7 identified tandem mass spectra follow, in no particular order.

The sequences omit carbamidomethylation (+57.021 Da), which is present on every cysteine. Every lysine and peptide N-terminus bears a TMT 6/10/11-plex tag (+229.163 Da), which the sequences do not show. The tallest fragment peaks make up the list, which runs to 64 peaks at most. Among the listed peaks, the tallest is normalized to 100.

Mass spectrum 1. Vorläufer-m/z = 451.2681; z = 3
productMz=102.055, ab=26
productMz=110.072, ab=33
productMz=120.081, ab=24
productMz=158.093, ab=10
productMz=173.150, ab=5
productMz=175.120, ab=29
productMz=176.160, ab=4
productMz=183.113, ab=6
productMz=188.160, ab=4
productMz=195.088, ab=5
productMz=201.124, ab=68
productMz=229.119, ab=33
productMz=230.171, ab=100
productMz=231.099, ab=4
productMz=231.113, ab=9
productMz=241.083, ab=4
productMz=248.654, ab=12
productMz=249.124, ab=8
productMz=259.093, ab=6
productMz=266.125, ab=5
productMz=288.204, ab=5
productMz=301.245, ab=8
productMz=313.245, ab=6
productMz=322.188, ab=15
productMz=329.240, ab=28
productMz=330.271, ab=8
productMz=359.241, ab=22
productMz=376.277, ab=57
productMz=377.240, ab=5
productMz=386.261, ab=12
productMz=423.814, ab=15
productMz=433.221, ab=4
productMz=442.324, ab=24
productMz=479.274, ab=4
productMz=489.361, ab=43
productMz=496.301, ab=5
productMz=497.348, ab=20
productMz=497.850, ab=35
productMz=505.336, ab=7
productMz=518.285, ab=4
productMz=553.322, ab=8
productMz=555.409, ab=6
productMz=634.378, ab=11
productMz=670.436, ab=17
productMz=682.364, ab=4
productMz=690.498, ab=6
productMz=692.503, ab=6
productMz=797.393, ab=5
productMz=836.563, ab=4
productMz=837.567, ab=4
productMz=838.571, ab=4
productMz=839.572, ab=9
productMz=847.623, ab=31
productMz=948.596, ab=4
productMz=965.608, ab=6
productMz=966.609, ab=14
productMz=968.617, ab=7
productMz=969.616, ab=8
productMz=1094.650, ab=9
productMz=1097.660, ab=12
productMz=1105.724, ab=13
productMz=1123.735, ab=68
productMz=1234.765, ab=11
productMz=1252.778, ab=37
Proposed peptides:
1. VILDEGHAIR: very high, 99%
Protein: Helicase-like transcription factor (HLTF, Q14527)
Position in protein: 554-563
Residues whose order the peaks leave open: none
Peak assignments:
102.055: imm. E
110.072: imm. H
158.093: y1-NH3
175.120: y1
230.171: cleaved tag
248.654: y4++
266.125: internal GHA
288.204: y2
301.245: a1
322.188: internal HAI
329.240: b1
359.241: y3
442.324: b2
479.274: y4-NH3
496.301: y4
553.322: y5
555.409: b3
670.436: b4
682.364: y6
797.393: y7

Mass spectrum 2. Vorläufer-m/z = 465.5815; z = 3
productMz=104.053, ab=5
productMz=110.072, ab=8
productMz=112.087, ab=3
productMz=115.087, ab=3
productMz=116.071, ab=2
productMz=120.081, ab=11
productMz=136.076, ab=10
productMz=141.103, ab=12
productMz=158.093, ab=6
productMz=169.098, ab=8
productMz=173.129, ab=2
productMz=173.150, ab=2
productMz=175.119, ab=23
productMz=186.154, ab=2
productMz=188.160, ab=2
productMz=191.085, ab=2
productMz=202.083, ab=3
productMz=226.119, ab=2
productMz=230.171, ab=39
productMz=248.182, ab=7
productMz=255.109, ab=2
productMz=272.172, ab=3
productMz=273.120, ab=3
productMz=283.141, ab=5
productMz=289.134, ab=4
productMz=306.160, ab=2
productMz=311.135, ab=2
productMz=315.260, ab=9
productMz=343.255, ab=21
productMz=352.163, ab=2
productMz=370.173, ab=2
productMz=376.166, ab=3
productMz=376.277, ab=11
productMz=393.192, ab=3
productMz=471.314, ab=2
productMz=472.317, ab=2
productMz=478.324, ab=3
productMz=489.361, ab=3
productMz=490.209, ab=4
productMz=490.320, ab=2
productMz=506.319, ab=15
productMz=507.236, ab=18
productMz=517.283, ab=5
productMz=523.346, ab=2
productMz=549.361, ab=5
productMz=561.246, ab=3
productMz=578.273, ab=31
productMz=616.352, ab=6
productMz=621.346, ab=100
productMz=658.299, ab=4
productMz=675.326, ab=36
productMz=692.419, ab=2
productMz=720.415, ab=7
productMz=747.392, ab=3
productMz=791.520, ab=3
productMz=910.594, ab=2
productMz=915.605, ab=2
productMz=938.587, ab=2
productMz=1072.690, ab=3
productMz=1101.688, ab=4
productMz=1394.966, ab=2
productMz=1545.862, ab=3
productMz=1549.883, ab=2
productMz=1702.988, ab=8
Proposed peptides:
1. LYDVPANSMR: very high, 99%
Protein: Mitotic checkpoint protein BUB3 (BUB3, O43684)
Position in protein: 41-50
Residues whose order the peaks leave open: none
Peak assignments:
104.053: imm. M
112.087: imm. R-NH3
136.076: imm. Y
141.103: internal PA-CO
158.093: y1-NH3
169.098: internal PA
175.119: y1
202.083: internal NS
230.171: cleaved tag
255.109: internal ANS-H2O
273.120: internal ANS
283.141: internal PAN
289.134: y2-NH3
306.160: y2
315.260: a1
343.255: b1
370.173: internal PANS
376.166: y3-NH3
393.192: y3
478.324: a2
490.209: y4-NH3
506.319: b2
507.236: y4
561.246: y5-NH3
578.273: y5
621.346: b3
658.299: y6-NH3
675.326: y6
692.419: a4
720.415: b4

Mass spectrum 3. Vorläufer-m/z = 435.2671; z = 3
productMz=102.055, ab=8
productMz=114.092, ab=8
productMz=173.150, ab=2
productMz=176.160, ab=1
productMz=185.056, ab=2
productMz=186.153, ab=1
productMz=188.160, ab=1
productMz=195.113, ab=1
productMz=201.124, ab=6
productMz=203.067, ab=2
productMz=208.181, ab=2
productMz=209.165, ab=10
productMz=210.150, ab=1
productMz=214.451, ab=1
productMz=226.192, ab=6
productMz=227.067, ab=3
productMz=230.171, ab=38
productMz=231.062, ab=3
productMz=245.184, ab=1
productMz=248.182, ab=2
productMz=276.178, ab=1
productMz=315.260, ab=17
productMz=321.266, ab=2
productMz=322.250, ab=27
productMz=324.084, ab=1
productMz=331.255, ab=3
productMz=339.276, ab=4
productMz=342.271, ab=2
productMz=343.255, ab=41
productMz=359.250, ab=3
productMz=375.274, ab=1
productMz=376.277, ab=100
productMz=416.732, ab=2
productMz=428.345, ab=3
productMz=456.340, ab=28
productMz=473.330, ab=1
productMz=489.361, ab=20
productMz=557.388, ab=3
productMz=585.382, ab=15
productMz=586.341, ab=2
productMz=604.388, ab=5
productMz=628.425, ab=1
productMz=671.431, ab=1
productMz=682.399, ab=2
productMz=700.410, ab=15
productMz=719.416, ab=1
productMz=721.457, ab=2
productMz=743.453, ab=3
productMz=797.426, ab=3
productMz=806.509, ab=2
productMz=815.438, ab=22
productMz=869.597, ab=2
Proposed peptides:
1. ILEDDLK: very high, 99%
Protein: ATP-binding cassette sub-family E member 1 (ABCE1, P61221)
Position in protein: 159-165
Residues whose order the peaks leave open: none
Peak assignments:
102.055: imm. E
203.067: internal DD-CO
230.171: cleaved tag
231.062: internal DD
245.184: y2++
315.260: a1
343.255: b1
359.250: y1-NH3
376.277: y1
428.345: a2
456.340: b2
489.361: y2
557.388: a3
585.382: b3
604.388: y3
682.399: b4-H2O
700.410: b4
719.416: y4
797.426: b5-H2O
815.438: b5

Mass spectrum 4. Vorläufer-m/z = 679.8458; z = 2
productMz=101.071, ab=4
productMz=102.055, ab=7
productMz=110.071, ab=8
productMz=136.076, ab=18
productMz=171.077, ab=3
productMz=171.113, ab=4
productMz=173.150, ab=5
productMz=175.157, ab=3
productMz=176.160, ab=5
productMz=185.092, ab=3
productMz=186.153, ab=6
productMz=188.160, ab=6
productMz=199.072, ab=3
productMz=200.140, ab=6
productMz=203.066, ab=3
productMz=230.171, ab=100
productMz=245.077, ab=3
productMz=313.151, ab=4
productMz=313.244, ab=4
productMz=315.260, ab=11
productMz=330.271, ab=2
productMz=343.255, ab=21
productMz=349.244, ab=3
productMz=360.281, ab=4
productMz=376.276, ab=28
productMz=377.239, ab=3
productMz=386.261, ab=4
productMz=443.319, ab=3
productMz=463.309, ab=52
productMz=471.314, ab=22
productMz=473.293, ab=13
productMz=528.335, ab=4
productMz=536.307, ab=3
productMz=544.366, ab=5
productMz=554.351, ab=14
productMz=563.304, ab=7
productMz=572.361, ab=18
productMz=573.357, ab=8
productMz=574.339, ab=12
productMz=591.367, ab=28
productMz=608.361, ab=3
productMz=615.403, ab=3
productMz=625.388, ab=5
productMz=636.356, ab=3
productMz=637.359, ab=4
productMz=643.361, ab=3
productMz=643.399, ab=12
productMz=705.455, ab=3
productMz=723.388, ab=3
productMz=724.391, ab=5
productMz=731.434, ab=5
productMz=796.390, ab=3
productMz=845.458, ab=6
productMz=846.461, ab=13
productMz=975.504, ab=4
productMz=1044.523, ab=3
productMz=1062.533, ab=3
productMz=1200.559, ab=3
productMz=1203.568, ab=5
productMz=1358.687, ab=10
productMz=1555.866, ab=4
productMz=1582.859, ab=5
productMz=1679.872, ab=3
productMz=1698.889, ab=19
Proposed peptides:
1. FADMECK: high, 90%
Protein: Pre-mRNA-splicing factor SYF1 (XAB2, Q9HCS7)
Position in protein: 671-677
Residues whose order the peaks leave open: A2-D3, M4-E5
Peak assignments:
102.055: imm. E
230.171: cleaved tag
349.244: a1
376.276: y1
377.239: b1
536.307: y2
563.304: b3
796.390: y4
1358.687: precursor

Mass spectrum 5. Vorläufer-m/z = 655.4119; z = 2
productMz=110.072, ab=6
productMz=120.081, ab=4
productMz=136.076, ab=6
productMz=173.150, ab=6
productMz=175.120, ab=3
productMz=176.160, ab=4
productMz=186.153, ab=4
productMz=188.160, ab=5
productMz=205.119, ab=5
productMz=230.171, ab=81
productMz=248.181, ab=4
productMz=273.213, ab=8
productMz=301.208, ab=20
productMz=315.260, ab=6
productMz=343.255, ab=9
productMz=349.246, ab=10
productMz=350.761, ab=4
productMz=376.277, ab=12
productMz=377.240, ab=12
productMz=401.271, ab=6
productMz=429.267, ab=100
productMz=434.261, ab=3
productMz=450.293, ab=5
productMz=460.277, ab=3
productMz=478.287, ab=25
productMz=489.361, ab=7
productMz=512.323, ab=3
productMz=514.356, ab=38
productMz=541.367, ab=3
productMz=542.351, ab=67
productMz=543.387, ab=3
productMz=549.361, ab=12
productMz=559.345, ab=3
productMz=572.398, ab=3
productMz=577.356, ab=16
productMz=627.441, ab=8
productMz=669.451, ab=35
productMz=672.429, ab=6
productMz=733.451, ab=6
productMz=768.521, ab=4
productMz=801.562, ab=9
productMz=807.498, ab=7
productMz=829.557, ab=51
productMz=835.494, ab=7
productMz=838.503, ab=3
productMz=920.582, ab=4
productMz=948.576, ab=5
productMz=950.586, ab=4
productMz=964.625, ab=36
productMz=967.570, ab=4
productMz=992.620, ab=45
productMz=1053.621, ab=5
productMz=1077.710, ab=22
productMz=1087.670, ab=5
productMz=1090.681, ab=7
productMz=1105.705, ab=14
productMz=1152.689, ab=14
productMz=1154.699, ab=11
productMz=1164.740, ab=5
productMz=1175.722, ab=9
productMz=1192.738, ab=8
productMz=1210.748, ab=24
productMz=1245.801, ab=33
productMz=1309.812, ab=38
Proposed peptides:
1. LKEYLSV: high, 95%
Protein: BRCA2 and CDKN1A-interacting protein (BCCIP, Q9P287)
Position in protein: 308-314
Residues whose order the peaks leave open: K2-E3
Peak assignments:
136.076: imm. Y
205.119: y2
230.171: cleaved tag
315.260: a1
343.255: b1
801.562: a3
829.557: b3
964.625: a4
967.570: y6
992.620: b4
1077.710: a5
1105.705: b5
1164.740: a6
1192.738: b6
1309.812: precursor

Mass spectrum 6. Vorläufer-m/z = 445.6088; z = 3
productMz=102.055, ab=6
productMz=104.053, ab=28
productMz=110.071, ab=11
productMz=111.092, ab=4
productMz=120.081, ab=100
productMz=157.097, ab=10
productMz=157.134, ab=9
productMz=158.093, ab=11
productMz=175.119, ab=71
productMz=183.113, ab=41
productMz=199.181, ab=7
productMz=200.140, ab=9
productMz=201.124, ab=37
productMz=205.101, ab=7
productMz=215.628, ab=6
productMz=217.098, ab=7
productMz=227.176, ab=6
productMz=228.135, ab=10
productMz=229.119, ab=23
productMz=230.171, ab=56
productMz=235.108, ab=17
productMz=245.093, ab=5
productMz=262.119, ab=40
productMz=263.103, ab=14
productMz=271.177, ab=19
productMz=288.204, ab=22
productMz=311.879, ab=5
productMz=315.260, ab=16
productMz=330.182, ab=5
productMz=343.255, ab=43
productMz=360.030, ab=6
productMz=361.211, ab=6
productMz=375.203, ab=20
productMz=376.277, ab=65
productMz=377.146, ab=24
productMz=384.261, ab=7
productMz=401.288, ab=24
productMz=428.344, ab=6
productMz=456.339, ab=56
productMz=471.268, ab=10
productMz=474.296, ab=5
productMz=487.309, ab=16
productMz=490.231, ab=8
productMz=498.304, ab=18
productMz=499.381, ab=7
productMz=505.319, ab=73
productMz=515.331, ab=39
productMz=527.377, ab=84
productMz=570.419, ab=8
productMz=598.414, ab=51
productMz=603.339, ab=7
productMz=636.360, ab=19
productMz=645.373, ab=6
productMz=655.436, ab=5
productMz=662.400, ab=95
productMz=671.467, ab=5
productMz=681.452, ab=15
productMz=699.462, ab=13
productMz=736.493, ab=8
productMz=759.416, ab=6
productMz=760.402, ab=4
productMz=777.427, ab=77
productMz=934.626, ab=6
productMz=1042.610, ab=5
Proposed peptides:
1. LLAATMEK: very high, 99%
Protein: E3 ubiquitin-protein ligase HECTD1 (HECTD1, Q9ULT8)
Position in protein: 2598-2605
Residues whose order the peaks leave open: none
Peak assignments:
102.055: imm. E
104.053: imm. M
230.171: cleaved tag
315.260: a1
343.255: b1
376.277: y1
428.344: a2
456.339: b2
487.309: y2-H2O
499.381: a3
505.319: y2
527.377: b3
570.419: a4
598.414: b4
636.360: y3
671.467: a5
681.452: b5-H2O
699.462: b5

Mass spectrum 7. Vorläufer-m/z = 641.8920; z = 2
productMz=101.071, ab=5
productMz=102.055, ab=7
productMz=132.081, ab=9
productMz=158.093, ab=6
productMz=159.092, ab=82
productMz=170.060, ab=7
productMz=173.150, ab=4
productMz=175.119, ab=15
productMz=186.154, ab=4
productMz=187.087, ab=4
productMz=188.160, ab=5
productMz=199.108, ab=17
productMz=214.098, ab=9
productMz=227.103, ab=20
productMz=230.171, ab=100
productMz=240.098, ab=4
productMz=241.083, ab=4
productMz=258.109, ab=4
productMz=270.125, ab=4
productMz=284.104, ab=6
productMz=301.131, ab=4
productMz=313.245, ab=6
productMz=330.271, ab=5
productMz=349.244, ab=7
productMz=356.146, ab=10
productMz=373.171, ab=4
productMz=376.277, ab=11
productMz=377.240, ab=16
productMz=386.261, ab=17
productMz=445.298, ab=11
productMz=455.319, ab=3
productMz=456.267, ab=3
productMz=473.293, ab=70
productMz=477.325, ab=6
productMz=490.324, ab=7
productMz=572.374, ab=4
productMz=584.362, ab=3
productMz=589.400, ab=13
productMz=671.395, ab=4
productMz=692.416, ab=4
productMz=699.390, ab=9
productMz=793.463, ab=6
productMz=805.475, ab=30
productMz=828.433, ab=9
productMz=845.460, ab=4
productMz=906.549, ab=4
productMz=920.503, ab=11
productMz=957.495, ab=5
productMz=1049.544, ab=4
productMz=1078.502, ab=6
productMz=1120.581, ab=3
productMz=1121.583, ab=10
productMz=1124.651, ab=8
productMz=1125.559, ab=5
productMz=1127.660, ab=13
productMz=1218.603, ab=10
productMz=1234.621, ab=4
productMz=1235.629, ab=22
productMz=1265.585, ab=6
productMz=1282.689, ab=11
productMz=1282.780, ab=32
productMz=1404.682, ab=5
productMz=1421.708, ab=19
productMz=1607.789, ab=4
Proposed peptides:
1. FLTSQTK: high, 90%
Protein: Leucine-rich repeat-containing protein 47 (LRRC47, Q8N1G4)
Position in protein: 355-361
Residues whose order the peaks leave open: S4-Q5
Peak assignments:
101.071: imm. Q
230.171: cleaved tag
349.244: a1
376.277: y1
377.240: b1
477.325: y2
490.324: b2
692.416: y4
793.463: y5
906.549: y6
1282.780: precursor

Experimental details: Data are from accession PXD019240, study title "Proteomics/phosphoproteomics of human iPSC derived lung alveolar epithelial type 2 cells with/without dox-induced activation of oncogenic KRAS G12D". Species of origin: Homo sapiens. Digestion enzyme: trypsin. Instrument used: Q Exactive HF-X. The software merged each recognised isotope cluster into one peak at charge 1.